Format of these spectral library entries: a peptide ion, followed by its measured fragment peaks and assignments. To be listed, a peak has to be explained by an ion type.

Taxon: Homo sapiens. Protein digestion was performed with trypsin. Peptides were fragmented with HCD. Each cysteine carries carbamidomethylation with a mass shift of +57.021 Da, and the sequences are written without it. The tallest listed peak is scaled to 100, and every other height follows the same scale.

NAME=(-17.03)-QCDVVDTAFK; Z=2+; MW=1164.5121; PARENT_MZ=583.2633
387.0956 100 "b3"
680.3589 80 "y6"
581.2915 49 "y5"
272.0692 42 "b2"
294.1804 38 "y2"
458.1695 31 "a4"
187.1070 26 "internal DV-CO"
466.2645 26 "y4"
147.1123 25 "y1"
244.0741 21 "a2"
894.4545 21 "y8"
129.1023 17 "y1-H2O"
486.1644 15 "b4"
365.2176 14 "y3"
270.1068 13 "internal DTA-H2O"
779.4347 13 "y7"
288.1186 12 "internal DTA"
130.0861 11 "y1-NH3"
120.0807 10 "immonium F"
298.1383 7 "internal VDT-H2O"
276.1689 7 "y2-H2O"
435.1850 6 "internal DTAF"
215.1027 4 "internal DV"
662.3544 4 "y6-H2O"
316.1501 3 "internal VDT"
563.2772 2 "y5-H2O"
585.2318 2 "b5"
277.1525 2 "y2-NH3"
173.0925 2 "internal TA"
359.1013 2 "a3"
121.0855 2 "immonium F isotope"
//
Est. probability: 99%

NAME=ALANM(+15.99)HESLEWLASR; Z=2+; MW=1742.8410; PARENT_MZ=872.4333
840.9329 100 "prec-CH4SO++ isotope"
840.4337 80 "prec-CH4SO++"
1090.5607 43 "y9"
961.5155 39 "y8"
1227.6124 34 "y10"
632.3545 23 "y5"
761.3970 15 "y6"
333.1878 13 "y3"
185.1293 10 "b2"
748.3738 10 "y13-CH4SO++"
175.1200 9 "y1"
780.3795 8 "y13++"
614.3092 8 "y10++"
687.8286 7 "y11++"
//
Est. probability: 99%

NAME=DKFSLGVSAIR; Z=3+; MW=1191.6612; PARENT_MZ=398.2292
446.2744 100 "y4"
175.1198 28 "y1"
288.2043 26 "y2"
359.2419 22 "y3"
129.1030 15 "internal GV-CO"
602.3656 13 "y6"
648.3378 11 "b6"
271.1775 9 "y2-NH3"
131.0822 9 "internal SA-CO"
120.0815 7 "immonium F"
545.3455 7 "y5"
478.2325 6 "b4"
159.0772 6 "internal SA"
226.1196 5 "b2-H2O"
630.3281 5 "b6-H2O"
373.1892 5 "b3-H2O"
429.2472 4 "y4-NH3"
244.1302 4 "b2"
391.1988 4 "b3"
584.3541 3 "y6-H2O"
460.2192 3 "b4-H2O"
158.0929 3 "y1-NH3"
428.2643 3 "y4-H2O"
157.0978 2 "internal GV"
235.1085 2 "internal FS"
342.2161 2 "y3-NH3"
501.2702 2 "b10-NH3++"
591.3142 2 "b5"
405.2178 2 "internal FSLG"
207.1142 1 "internal FS-CO"
//
Est. probability: 99%